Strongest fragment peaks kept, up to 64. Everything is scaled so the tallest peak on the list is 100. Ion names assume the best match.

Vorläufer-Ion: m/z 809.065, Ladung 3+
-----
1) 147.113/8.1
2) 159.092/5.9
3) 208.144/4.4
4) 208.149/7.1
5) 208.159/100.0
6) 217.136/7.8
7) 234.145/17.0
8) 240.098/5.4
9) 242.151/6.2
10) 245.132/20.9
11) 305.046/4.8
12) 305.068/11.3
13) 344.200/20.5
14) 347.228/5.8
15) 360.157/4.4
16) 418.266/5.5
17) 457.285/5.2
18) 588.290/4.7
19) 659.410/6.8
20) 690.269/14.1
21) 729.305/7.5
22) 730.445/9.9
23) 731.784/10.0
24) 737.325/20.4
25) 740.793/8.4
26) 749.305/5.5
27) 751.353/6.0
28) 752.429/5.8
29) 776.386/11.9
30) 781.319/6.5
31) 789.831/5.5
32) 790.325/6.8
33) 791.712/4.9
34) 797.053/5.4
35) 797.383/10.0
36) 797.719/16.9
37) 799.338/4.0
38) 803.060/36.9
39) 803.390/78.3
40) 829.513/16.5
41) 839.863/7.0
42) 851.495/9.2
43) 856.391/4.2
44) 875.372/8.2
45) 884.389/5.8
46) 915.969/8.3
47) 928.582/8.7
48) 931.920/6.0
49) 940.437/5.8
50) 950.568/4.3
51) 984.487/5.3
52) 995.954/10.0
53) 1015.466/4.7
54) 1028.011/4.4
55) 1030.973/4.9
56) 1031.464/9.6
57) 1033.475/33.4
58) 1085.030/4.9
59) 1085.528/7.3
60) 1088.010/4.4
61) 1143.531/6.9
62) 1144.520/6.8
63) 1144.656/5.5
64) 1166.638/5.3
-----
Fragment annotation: 147.11 y1, 234.15 y2, 240.10 b2-NH3, 242.15 internal-LQ, 347.23 y3, 418.27 y4, 659.41 y6, 690.27 b13-NH3++, 730.45 y7, 740.79 b14-NH3++, 749.31 b14++, 789.83 b15-H2O++, 790.33 b15-NH3++, 803.06 p-H2O+++, 803.39 p-NH3+++, 829.51 y8, 839.86 b16-NH3++, 875.37 b17-NH3++, 915.97 y18++, 928.58 y9, 931.92 b18-NH3++, 940.44 b18++, 984.49 y19++, 995.95 b19-NH3++, 1028.01 y20++, 1030.97 b20-H2O++, 1031.46 b20-NH3++, 1085.03 y21++, 1085.53 y21++ isotope, 1088.01 b21-NH3++, 1166.64 y11
Top candidate: QQNSHGGFSSTQDTVVALQALSK with a sodium ion in place of a proton (+21.982 Da) (unlocalised)
Probability: 90%
Protein match: Pregnancy zone protein (Pzp, Q61838) | Location: 1259-1281 | Taxon: Mus musculus

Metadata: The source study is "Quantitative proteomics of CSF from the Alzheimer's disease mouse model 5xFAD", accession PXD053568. The biological material was derived from Mus musculus. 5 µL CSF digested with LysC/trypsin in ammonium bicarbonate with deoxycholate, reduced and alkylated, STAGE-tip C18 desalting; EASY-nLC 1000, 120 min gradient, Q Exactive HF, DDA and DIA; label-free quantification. Conditions of this sample: material: cerebrospinal fluid. Proteins were proteolysed with trypsin. The instrument in this experiment was Q Exactive HF; ions were fragmented by HCD.